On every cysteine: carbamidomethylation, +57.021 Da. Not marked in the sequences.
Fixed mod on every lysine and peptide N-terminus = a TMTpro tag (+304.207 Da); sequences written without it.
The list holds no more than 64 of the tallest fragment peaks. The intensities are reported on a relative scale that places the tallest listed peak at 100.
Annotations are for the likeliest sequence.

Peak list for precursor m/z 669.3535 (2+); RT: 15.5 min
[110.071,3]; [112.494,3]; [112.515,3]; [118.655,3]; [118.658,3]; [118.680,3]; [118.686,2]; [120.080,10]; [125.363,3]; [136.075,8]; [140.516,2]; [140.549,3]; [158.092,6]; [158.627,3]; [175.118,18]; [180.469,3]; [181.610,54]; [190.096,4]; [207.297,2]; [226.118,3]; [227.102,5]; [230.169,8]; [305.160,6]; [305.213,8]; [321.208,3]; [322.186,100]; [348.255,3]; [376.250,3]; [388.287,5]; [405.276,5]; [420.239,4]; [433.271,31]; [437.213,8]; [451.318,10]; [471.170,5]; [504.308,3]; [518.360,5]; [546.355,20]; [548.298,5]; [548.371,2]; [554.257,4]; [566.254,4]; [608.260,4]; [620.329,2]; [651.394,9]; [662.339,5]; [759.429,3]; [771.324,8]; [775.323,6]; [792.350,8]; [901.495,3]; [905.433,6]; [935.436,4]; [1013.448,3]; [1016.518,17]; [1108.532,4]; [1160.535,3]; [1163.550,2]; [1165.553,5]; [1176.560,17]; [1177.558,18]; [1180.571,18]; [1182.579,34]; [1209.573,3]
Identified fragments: 175.118 y1, 322.186 y2, 437.213 y3, 566.254 y4, 792.350 y6, 905.433 y7, 433.271 b1, 546.355 b2, 901.495 b5, 1016.518 b6, 158.092 y1-NH3, 305.160 y2-NH3, 775.323 y6-NH3, 405.276 a1, 518.360 a2, 227.102 internal PE, 471.170 internal PEED, 120.080 imm(F), 305.213 intact tag
Proposed sequence: QLPEEDFR
Match probability: 99%
Chemical formula: C53[13C]7H93N13[15N]2O19
Monoisotopic mass: 1336.6948 Da
Share of listed intensity explained: 48%
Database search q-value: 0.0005
Protein: RNA-binding protein 12B (RBM12B, Q8IXT5)
Position in protein: 645-652
Organism: Homo sapiens
Residues whose order the peaks leave open: P3-E4

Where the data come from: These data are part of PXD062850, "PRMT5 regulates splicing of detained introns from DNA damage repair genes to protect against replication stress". Species of origin: Homo sapiens. Conditions of this sample: material: Merkel cell carcinoma cells. Proteins were digested with trypsin. Mass spectrometer Orbitrap Eclipse, fragmentation HCD.